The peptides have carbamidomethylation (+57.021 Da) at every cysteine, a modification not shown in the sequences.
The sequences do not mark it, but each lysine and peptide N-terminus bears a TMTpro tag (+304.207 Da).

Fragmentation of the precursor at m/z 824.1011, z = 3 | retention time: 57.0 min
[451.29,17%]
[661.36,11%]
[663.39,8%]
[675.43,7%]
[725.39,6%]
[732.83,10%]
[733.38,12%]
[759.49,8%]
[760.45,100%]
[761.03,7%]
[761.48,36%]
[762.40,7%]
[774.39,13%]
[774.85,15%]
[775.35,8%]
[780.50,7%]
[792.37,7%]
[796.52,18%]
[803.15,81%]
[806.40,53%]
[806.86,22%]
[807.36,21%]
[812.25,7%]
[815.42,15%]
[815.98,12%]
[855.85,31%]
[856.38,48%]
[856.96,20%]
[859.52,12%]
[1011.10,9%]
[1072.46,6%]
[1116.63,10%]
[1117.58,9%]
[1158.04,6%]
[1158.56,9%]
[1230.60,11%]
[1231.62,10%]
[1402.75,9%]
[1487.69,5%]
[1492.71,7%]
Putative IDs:
* SIAVYYDNPHM(ox)VPPDK | 99%
PTMs: oxidation on M11
Bonds covered: 8 of 15
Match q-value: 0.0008
Protein's organism: Homo sapiens
Residues whose order the peaks leave open: S1-V4, Y5-D7, P9-H10, P14-D15
Peak labels: 451.29 y1, 663.39 y3, 760.45 y4, 859.52 y5, 675.43 b4, 1116.63 b7, 1230.60 b8, 732.83 b10++, 806.40 b11++, 856.38 b12++, 1231.62 b8 iso1

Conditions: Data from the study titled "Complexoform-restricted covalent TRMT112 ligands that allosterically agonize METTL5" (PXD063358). The sample derives from Homo sapiens. The sample: strain: Ramos; material: cells; extract: streptavidin enrichment of probe-labelled proteins (protein-directed ABPP); method: TMT multiplex, MS3, Orbitrap; multiplexed conditions: DMSO or competitors FWG-1A, FWG-1B, FWG-2A, FWG-2B (50 µM, 3 h) followed by alkyne probes FWG-3A, FWG-3B, FWG-4A, FWG-4B (10 µM, 1 h); fraction: 07. Digestion of the proteins employed trypsin. Precursor fragmentation: CID. Fragment m/z values are accurate only to about 0.5.